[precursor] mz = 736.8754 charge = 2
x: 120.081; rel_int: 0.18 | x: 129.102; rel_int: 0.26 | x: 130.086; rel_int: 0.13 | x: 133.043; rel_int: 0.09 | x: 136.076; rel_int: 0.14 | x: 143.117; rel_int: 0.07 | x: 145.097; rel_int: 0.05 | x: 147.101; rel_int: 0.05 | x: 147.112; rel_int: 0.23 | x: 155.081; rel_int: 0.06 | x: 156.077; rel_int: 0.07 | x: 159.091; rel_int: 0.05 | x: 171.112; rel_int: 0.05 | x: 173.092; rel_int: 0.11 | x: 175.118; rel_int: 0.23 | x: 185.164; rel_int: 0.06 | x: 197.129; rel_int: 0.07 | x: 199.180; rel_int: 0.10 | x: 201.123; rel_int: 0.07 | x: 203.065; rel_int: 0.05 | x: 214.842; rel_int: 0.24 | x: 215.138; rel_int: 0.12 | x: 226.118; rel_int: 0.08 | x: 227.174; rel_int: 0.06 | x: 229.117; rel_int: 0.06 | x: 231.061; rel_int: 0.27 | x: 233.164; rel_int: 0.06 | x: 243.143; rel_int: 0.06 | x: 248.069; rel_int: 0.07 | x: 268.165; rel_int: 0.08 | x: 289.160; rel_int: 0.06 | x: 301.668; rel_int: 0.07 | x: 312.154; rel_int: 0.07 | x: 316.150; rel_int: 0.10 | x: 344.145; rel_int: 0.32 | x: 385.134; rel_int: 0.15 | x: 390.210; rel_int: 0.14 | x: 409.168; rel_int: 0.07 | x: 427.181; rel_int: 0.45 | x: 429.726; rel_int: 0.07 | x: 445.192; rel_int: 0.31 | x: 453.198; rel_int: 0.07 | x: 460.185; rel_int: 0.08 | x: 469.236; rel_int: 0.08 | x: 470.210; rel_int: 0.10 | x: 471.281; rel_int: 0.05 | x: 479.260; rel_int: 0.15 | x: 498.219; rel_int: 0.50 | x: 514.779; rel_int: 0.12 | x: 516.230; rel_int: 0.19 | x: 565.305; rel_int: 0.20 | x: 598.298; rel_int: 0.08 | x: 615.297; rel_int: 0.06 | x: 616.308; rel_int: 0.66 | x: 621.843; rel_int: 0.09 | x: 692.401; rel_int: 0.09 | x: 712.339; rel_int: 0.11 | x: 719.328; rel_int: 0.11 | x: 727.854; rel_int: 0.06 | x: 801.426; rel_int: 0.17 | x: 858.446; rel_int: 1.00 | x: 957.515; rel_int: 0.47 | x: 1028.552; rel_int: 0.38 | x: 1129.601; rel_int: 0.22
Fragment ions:
858.446	y8
616.308	y5
498.219	b5-H2O
957.515	y9
427.181	b4-H2O
1028.552	y10
344.145	b3
445.192	b4
231.061	b2
129.102	y1-H2O
147.112	y1
1129.601	y11
565.305	y11++
516.230	b5
801.426	y7
479.260	y9++
390.210	y3
130.086	y1-NH3
514.779	y10++
215.138	int(LT)
173.092	int(TA)
316.150	a3
621.843	y12++
469.236	b10-NH3++
598.298	y5-H2O
197.129	int(LT-H2O)
143.117	int(AV-CO)
429.726	y8++
201.123	int(DL-CO)
155.081	int(TA-H2O)
229.117	int(DL)
243.143	int(GGK)
615.297	b6
159.091	imm. W
145.097	int(TA-CO)
171.112	int(AV)
203.065	a2
Suggested sequence: DDLTAVGGKPEGWK [0.99]
Mods: none
Molecular formula: C65H101N17O22
Theoretical neutral mass: 1471.7307 Da
Precursor mass error: +3.8 ppm
Cleavages seen: 9 of 13
Observed mass: 1471.736 Da
Order taken from the database: G8-K9, P10-E11, G12-W13

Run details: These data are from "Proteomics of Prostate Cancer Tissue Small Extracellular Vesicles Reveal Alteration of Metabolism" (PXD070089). The sample under study is from Mus musculus. Recorded for this sample: material: prostate tissue small extracellular vesicles; extract: ultracentrifugation with iodixanol density cushion. The protease here was trypsin. The mass spectrometer used was Q Exactive HF, with HCD as the fragmentation method.